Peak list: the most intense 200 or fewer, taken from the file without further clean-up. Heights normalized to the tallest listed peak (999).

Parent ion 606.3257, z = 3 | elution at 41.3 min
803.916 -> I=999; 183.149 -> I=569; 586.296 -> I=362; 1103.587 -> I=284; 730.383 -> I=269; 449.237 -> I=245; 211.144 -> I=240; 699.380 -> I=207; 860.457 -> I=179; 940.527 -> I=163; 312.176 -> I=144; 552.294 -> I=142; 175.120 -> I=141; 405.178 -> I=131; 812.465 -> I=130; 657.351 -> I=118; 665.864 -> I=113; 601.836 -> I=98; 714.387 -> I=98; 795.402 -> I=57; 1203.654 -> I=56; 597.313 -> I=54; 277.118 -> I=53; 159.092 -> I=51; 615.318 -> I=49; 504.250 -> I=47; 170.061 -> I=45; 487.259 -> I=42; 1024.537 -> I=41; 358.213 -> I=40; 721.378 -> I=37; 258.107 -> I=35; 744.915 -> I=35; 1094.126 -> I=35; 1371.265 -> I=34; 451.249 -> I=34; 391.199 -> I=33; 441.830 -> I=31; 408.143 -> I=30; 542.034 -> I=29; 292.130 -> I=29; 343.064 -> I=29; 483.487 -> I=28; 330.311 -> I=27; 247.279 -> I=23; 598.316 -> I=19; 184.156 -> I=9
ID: PIFEQVYQILHHHR (almost certain)
PTMs: none
Elemental formula: C85H125N25O20
Calculated monoisotopic mass: 1815.9533 Da
Share of listed intensity explained: 90%
Cleavages seen: 13 of 13
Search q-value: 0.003
Peak identities: y(12)^2+ 803.92, a(2) 183.15, y(4) 586.30, y(8) 1103.59, y(11)^2+ 730.38, y(3) 449.24, b(2) 211.14, y(5) 699.38, y(13)^2+ 860.46, y(7) 940.53, y(2) 312.18, y(8)^2+ 552.29, y(1) 175.12, internal FEQ 405.18, y(6) 812.47, y(10)-NH3^2+ 657.35, y(10)^2+ 665.86, y(9)^2+ 601.84, b(6) 714.39, y(12)-NH3^2+ 795.40, b(5)-H2O 597.31, internal FE 277.12, b(5) 615.32, b(4) 487.26, b(3) 358.21, y(11)-H2O^2+ 721.38, internal EQ 258.11, internal QVY 391.20, internal YQ 292.13, b(5)-H2O iso1 598.32

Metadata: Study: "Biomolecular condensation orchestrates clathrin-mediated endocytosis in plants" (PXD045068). Organism(s): Arabidopsis thaliana. The study asks how the disordered TPLATE complex subunits AtEH1 and AtEH2 drive biomolecular condensation during clathrin-mediated endocytosis in plants. Proximity labelling with AtEH1 fused to TurboID in Arabidopsis cell suspension cultures identified proximal proteins, compared against a large set of TurboID experiments with unrelated baits. Sample details: strain: PSB-D; material: cell suspension culture. Protein digestion was performed with trypsin. Tandem mass spectra were obtained on Q Exactive.